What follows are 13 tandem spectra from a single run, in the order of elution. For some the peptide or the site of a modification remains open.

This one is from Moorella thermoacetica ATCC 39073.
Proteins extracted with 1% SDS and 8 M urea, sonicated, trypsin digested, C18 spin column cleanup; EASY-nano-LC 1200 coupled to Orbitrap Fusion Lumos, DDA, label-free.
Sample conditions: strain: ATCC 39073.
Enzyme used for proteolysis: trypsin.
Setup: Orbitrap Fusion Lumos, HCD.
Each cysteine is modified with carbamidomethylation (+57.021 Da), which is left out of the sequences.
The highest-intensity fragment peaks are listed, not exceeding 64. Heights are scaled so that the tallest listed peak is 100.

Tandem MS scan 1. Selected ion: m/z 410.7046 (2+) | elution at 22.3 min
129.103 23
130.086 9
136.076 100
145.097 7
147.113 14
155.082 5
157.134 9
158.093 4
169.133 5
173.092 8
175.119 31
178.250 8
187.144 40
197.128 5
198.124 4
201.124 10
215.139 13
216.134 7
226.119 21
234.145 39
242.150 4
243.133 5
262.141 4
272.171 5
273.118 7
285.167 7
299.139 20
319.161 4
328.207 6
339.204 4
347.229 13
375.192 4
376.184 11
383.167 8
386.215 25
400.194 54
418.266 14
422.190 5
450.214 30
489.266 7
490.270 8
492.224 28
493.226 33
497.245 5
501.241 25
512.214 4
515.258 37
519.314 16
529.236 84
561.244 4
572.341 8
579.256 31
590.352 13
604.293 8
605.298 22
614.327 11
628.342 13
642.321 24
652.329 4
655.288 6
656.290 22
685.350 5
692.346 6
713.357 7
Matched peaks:
mz,ion
158.093,y1-NH3
175.119,y1
242.150,b3
386.215,y4-CH4SO
450.214,y4
515.258,y5-CH4SO
561.244,y5-H2O
579.256,y5
628.342,y6-CH4SO
692.346,y6
Possible peptides: {"GALEGM[Oxidation]AR": "fairly high, 90%"}
Modifications: oxidation on M6 | Error: +4.6 ppm | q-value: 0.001 | Source protein: ATP synthase subunit c (atpE, Q2RFX4) | Location: 30-37 | Taxon: Moorella thermoacetica | Order taken from the database: G1-A2, G5-A7
Probably mixed in: TLDIGGDK (2+), giving y1 147.113, b2 215.139, y2 262.141, y3 319.161, y4 376.184, y5 489.266, y6 604.293

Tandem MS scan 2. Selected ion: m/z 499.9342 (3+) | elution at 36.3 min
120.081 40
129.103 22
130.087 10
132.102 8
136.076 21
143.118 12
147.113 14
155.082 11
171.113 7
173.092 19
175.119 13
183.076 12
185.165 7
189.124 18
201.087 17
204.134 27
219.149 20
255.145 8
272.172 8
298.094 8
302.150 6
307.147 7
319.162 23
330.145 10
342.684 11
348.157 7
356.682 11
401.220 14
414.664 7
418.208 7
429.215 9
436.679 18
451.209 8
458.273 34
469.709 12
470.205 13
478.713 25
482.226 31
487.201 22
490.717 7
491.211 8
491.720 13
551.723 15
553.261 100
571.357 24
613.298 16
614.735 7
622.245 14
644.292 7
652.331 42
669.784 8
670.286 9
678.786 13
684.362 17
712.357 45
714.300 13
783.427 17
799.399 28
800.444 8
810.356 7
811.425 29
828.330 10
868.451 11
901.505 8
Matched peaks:
mz,ion
175.119,y1
255.145,y2-NH3
272.172,y2
458.273,y4
571.357,y5
644.292,b6
Possible peptides: {"EKGEEAPSVLSVPR": "fairly high, 90%"}
Modifications: none | Error: -1.8 ppm | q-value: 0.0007 | Order taken from the database: E1-A6, P7-V9, S11-V12

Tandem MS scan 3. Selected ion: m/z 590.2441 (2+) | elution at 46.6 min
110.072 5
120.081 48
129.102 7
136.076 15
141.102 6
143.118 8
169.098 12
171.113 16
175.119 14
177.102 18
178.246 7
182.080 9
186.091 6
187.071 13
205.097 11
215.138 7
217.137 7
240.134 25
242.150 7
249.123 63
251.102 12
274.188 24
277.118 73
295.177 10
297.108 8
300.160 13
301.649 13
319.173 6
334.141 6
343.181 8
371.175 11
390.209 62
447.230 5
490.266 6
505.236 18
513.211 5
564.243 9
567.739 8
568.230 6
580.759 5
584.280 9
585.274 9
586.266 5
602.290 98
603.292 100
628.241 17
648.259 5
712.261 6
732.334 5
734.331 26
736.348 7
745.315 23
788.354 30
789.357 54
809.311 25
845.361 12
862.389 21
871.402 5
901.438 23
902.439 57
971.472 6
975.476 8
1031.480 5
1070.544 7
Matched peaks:
mz,ion
136.076,imm. Y
141.102,a2
169.098,b2
182.080,y1
240.134,b3
297.108,y2
343.181,a4
371.175,b4
648.259,y7-CH4SO
712.261,y7
736.348,b9
745.315,y8-CH4SO
809.311,y8
Possible peptides: {"APAMPPGGGM[Oxidation]DY": "fairly high, 90%"}
Modifications: oxidation on M10 | Error: +0.0 ppm | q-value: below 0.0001 | Order taken from the database: A1-P2, P6-G9
Probably mixed in: FELGEPDASGR (2+), giving y1 175.119, b2 277.118, y3 319.173, y4 390.209, y5 505.236, y6 602.290, y8 788.354, y9 901.438

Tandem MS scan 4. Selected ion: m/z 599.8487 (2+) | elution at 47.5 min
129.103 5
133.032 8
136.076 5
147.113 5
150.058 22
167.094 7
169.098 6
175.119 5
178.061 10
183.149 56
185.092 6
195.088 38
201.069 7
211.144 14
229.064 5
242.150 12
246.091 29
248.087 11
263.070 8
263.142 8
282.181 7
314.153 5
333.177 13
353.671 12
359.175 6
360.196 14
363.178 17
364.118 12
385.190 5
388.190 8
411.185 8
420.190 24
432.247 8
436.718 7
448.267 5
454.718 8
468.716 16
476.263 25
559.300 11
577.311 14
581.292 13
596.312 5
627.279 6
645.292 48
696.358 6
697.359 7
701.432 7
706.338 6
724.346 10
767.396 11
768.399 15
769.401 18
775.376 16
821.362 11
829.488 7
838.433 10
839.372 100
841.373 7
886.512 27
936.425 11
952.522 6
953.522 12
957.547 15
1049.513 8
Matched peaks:
mz,ion
175.119,y1
242.150,b3
701.432,y6
829.488,y8
886.512,y9
957.547,y10
Possible peptides: {"GALAGGATAIQLR": "fairly high, 90%"}
Modifications: none | Error: -0.1 ppm | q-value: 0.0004 | Order taken from the database: G1-L3, G6-A7, T8-L12
Probably mixed in: GHPALTM[Oxidation]DPIM (2+), giving y1 150.058, b2 195.088, y2 263.142, y3 360.196, b4 363.178, b5 476.263, b6 577.311, b7 724.346, b8 839.372, b9 936.425, b10 1049.513

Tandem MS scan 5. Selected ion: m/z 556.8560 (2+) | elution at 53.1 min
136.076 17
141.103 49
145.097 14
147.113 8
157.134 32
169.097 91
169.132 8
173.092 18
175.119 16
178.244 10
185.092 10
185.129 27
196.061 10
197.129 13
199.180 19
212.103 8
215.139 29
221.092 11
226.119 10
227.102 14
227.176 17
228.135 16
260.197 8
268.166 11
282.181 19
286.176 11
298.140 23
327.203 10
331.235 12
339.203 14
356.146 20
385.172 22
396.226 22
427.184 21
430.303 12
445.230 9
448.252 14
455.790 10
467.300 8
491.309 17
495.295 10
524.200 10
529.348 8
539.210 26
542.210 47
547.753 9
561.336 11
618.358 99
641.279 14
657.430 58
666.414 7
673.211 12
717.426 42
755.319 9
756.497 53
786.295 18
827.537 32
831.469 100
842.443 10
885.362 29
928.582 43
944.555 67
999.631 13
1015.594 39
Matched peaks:
mz,ion
147.113,y1
157.134,a2
185.129,b2
260.197,y2
268.166,b3-H2O
286.176,b3
327.203,internal-VVQ
331.235,y3
339.203,b4-H2O
430.303,y4
455.790,y9-H2O²⁺
491.309,y10-H2O²⁺
657.430,y6
756.497,y7
827.537,y8
928.582,y9
Possible peptides: {"LATAVVQVALK": "high, 99%"}
Modifications: none | Error: +0.9 ppm | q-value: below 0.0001 | Order taken from the database: L1-A2, V6-Q7

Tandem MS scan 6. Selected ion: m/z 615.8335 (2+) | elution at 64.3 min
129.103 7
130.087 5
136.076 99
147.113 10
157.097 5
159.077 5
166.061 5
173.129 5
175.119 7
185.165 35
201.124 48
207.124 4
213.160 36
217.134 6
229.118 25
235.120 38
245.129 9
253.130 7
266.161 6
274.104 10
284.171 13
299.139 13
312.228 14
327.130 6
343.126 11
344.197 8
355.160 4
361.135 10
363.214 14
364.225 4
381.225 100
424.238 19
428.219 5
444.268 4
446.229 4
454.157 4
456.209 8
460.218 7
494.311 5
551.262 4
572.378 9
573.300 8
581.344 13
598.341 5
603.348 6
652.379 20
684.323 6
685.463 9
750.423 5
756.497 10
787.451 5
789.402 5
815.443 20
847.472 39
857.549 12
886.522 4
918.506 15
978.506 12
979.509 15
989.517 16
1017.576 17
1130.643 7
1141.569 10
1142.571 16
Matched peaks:
mz,ion
175.119,y1
789.402,y7
989.517,y9
Possible peptides: {"LQSLANVSWGR": "fairly high, 90%"}
Modifications: none | Error: +0.6 ppm | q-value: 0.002 | Order taken from the database: L1-Q2, S3-L4, A5-G10
Probably mixed in: VETGDSIYYYASIPHK (3+), giving y1 147.113, b2 229.118, y2 284.171, y3 381.225, y4 494.311, y5 581.344, y6 652.379, y7 815.443, y8 978.506, y9 1141.569

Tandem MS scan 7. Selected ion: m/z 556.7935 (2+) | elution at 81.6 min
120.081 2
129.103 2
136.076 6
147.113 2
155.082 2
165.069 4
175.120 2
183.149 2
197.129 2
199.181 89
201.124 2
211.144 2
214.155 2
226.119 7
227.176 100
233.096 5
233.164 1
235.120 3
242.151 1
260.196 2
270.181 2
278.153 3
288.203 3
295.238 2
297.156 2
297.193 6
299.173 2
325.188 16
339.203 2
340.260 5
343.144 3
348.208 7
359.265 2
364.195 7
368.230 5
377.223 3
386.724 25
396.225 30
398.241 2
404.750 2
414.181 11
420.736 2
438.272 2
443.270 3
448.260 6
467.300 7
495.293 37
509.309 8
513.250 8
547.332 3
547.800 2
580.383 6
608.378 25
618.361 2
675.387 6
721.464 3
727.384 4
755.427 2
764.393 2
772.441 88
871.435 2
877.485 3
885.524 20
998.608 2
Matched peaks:
mz,ion
120.081,imm. F
129.103,y1-H2O
136.076,imm. Y
147.113,y1
214.155,a2
242.151,b2
871.435,y6
Possible peptides: {"QIVWEFYK": "medium, 80%"}

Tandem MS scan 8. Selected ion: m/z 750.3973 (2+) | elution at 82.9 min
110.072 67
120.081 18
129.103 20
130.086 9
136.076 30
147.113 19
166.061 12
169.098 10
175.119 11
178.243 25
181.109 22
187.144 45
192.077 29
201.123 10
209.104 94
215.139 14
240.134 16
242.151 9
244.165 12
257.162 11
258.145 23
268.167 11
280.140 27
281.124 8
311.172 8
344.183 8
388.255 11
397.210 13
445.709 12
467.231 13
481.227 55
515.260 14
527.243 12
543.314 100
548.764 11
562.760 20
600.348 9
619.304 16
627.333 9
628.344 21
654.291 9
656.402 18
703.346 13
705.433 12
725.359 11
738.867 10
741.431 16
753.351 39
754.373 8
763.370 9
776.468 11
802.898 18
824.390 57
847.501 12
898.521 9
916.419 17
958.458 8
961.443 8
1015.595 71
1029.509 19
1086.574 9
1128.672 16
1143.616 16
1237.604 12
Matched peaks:
mz,ion
129.103,y1-H2O
130.086,y1-NH3
147.113,y1
201.123,a2
258.145,y2-H2O
543.314,y5
627.333,y12-H2O²⁺
656.402,y6
898.521,y8
1086.574,y10
1143.616,y11
Possible peptides: {"IDQGGMELLPGLEK": "fairly high, 90%"}
Modifications: none | Error: +6.6 ppm | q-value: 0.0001 | Order taken from the database: I1-Q3, G5-M6, E7-L8, P10-E13

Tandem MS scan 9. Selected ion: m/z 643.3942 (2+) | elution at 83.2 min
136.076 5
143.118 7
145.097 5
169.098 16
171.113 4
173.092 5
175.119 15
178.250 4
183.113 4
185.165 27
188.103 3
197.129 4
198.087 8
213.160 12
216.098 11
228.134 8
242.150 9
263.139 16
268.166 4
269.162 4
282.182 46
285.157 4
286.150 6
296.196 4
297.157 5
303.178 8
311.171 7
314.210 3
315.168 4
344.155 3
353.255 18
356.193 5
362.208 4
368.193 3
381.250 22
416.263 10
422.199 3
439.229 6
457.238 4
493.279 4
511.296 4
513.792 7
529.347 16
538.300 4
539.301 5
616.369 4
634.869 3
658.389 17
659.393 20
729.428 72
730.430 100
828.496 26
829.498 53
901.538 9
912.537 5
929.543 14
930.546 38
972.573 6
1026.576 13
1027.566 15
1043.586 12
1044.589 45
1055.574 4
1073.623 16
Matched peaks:
mz,ion
185.165,a2
213.160,b2
296.196,b3-H2O
314.210,b3
616.369,y5
901.538,y8
972.573,y9
1073.623,y10
Possible peptides: {"VITAATLEQIVK": "fairly high, 90%"}
Modifications: none | Error: +6.6 ppm | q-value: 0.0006 | Source protein: Oxygen sensor histidine kinase NreB (Moth_0974, Q2RJV0) | Location: 5-16 | Taxon: Moorella thermoacetica | Order taken from the database: V1-I2, A5-L7, E8-K12
Probably mixed in: AGINTVAELLQR (2+), giving y1 175.119, b3 242.150, y2 303.178, b4 356.193, y3 416.263, b5 457.238, y4 529.347, y5 658.389, y6 729.428, y7 828.496, y8 929.543, y9 1043.586

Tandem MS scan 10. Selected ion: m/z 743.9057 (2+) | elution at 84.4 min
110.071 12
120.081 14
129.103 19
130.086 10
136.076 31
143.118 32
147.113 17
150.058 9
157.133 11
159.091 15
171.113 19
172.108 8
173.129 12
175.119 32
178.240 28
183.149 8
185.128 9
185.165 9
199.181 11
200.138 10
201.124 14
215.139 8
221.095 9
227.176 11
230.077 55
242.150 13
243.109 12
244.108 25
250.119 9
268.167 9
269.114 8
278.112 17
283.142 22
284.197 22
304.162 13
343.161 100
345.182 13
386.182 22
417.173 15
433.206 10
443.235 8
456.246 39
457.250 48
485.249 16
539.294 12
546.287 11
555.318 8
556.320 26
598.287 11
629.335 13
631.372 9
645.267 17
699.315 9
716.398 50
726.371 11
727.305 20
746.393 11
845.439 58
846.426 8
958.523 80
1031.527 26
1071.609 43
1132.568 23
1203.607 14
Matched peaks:
mz,ion
129.103,y1-H2O
130.086,y1-NH3
143.118,a2
147.113,y1
171.113,b2
284.197,b3
631.372,y5
746.393,y6
1031.527,y9
1132.568,y10
1203.607,y11
Possible peptides: {"GILATGEVDLEEIK": "fairly high, 90%"}
Modifications: none | Error: +2.8 ppm | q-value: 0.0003 | Order taken from the database: G1-I2, G6-V8, L10-I13

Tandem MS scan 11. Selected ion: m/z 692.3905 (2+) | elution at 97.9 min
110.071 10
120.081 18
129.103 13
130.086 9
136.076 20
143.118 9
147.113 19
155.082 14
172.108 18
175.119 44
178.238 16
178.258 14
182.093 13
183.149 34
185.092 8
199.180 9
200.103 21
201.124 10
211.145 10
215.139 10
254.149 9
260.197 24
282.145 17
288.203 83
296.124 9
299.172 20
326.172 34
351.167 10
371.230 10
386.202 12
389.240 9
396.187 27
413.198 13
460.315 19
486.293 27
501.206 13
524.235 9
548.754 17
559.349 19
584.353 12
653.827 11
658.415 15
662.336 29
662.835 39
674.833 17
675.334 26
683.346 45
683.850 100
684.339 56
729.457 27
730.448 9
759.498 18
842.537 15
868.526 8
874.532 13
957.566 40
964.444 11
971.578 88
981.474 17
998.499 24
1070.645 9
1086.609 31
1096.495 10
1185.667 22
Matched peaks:
mz,ion
129.103,y1-H2O
130.086,y1-NH3
147.113,y1
260.197,y2
296.124,b3-H2O
371.230,y3-H2O
389.240,y3
524.235,b5-H2O
559.349,y5
584.353,y11²⁺
658.415,y6
729.457,y7
842.537,y8
957.566,y9
1070.645,y10
Possible peptides: {"ESPIDLAVGIELK": "high, 99%"}
Modifications: none | Error: +0.5 ppm | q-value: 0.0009 | Order taken from the database: E1-S2, G9-I10

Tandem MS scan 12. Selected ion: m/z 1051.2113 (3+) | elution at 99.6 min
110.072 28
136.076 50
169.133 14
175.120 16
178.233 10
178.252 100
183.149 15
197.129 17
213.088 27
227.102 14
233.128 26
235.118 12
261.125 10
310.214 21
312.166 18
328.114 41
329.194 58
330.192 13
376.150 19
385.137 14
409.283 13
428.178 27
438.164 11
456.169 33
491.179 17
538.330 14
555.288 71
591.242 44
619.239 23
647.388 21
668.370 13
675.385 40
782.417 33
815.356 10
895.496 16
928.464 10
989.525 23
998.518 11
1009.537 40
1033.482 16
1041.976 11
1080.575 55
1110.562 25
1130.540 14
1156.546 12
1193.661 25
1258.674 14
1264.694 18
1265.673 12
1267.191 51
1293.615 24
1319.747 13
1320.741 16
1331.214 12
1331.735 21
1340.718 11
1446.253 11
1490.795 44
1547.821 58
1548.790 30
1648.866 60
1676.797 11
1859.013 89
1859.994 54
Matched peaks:
mz,ion
110.072,imm. H
136.076,imm. Y
169.133,internal-PV-CO
175.120,y1
197.129,internal-PV
213.088,internal-PD
227.102,internal-PE
233.128,a2
235.118,internal-HP
261.125,b2
310.214,internal-PVL
312.166,y3-NH3
329.194,y3
376.150,b3
409.283,internal-PVLV
555.288,y5
668.370,y6
675.385,internal-PVLVEH
782.417,y7
895.496,y8
989.525,y19-H2O²⁺
998.518,y19²⁺
1009.537,y9
1080.575,y10
1193.661,y11
1258.674,y24-NH3²⁺
1264.694,y12
1267.191,y24²⁺
1331.214,y26²⁺
1490.795,y14
1547.821,y15
1648.866,y16
1859.013,y18
Possible peptides: {"YPDNGAPVLVEHPITGPEALANLNLPEPGR with an M+1 precursor": "fairly high, 90%"}
Modifications: none | Order taken from the database: Y1-P2, G5-A6, P7-E11, P13-I14, P17-E18, P26-E27, P28-G29

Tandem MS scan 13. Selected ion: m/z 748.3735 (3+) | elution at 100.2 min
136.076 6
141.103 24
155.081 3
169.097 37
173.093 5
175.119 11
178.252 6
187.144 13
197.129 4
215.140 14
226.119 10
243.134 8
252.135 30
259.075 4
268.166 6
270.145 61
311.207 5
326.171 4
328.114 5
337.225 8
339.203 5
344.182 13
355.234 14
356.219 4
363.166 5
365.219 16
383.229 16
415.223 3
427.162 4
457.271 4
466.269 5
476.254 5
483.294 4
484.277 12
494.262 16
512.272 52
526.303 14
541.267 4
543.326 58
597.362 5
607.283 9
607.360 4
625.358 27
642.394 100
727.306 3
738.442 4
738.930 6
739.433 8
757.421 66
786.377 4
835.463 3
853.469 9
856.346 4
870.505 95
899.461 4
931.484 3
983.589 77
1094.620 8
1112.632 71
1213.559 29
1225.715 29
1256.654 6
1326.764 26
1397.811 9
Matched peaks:
mz,ion
175.119,y1
259.075,b2-NH3
607.283,y10²⁺
727.306,y6
786.377,b8-H2O
856.346,y7
899.461,b9-H2O
1213.559,y10
Possible peptides: {"QM[Oxidation]VSVATALIPFLEHDDANR": "low, 60%"}